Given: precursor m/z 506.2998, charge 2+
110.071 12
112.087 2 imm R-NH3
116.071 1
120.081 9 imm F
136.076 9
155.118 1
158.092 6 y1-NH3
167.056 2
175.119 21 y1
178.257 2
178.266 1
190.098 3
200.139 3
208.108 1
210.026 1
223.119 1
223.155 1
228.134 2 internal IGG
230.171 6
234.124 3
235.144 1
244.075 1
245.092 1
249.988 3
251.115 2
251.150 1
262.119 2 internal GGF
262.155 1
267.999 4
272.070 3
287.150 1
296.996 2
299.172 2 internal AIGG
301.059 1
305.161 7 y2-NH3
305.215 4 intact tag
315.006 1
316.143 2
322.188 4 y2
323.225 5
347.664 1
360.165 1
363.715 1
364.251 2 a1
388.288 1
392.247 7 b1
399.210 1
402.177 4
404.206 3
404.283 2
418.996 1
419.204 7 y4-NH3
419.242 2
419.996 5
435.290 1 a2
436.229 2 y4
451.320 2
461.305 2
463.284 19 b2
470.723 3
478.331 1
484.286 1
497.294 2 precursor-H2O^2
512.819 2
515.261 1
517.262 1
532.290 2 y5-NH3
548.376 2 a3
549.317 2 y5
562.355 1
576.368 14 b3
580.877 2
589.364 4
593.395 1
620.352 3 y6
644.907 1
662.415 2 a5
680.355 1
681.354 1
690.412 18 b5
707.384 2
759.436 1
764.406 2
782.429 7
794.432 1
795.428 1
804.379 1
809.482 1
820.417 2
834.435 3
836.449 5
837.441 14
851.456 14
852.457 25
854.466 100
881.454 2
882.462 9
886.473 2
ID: [TMTpro]-SAIGGFR - tentative / [TMTpro]-SAGIGFR - speculative
The peaks leave doubt about the order of one residue pair.

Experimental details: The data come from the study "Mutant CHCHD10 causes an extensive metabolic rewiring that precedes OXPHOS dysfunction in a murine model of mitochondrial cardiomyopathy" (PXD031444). The sample was prepared from Mus musculus. The sample: material: heart. Digestion was done with trypsin. The instrument was Orbitrap Fusion Lumos, and the fragmentation method was HCD.